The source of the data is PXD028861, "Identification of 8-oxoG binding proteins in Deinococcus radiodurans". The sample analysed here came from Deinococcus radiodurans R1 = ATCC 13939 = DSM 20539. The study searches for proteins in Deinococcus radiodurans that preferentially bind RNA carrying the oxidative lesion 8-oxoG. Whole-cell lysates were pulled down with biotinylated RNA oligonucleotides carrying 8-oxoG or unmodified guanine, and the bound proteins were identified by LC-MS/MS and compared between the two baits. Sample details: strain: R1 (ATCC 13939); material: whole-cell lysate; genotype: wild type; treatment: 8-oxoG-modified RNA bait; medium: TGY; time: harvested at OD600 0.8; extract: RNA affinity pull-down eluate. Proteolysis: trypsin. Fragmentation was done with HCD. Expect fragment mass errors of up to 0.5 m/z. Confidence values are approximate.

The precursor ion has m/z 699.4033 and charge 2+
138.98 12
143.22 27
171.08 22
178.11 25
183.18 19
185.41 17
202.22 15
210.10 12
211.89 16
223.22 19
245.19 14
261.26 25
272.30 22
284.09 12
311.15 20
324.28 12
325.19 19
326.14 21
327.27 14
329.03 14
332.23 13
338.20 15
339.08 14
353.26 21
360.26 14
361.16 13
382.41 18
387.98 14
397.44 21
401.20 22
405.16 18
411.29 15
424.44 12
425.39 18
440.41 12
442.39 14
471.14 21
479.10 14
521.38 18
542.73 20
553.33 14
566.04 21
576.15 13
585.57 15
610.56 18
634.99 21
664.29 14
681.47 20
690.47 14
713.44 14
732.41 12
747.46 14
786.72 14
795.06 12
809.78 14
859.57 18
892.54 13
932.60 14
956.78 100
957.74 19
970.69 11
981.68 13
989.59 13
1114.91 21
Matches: {"AVLSAPAGTAIVEAK": "90%"}
Formula: C62H108N16O20 | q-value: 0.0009 | Protein: Organic solvent tolerance-like N-terminal domain-containing protein (DR_2319, Q9RS08) | Species: Deinococcus radiodurans | Precursor neutral mass: 1396.792 Da | Residues the ladder does not order: V2-L3, S4-A5, G8-K15
Assigned peaks:
138.98 12 unknown
143.22 27 a2
171.08 22 unknown
178.11 25 unknown
183.18 19 unknown
185.41 17 unknown
202.22 15 unknown
210.10 12 unknown
211.89 16 unknown
223.22 19 unknown
245.19 14 unknown
261.26 25 unknown
272.30 22 unknown
284.09 12 unknown
311.15 20 unknown
324.28 12 unknown
325.19 19 unknown
326.14 21 unknown
327.27 14 unknown
329.03 14 unknown
332.23 13 unknown
338.20 15 unknown
339.08 14 unknown
353.26 21 b4-18
360.26 14 unknown
361.16 13 unknown
382.41 18 unknown
387.98 14 unknown
397.44 21 unknown
401.20 22 unknown
405.16 18 unknown
411.29 15 unknown
424.44 12 b5-18
425.39 18 unknown
440.41 12 unknown
442.39 14 b5
471.14 21 unknown
479.10 14 y10^2
521.38 18 b6-18
542.73 20 unknown
553.33 14 unknown
566.04 21 unknown
576.15 13 unknown
585.57 15 unknown
610.56 18 b7
634.99 21 unknown
664.29 14 y14^2
681.47 20 unknown
690.47 14 precursor-18^2
713.44 14 unknown
732.41 12 unknown
747.46 14 unknown
786.72 14 unknown
795.06 12 unknown
809.78 14 unknown
859.57 18 y9
892.54 13 unknown
932.60 14 unknown
956.78 100 y10
957.74 19 y10 iso1
970.69 11 unknown
981.68 13 unknown
989.59 13 unknown
1114.91 21 y12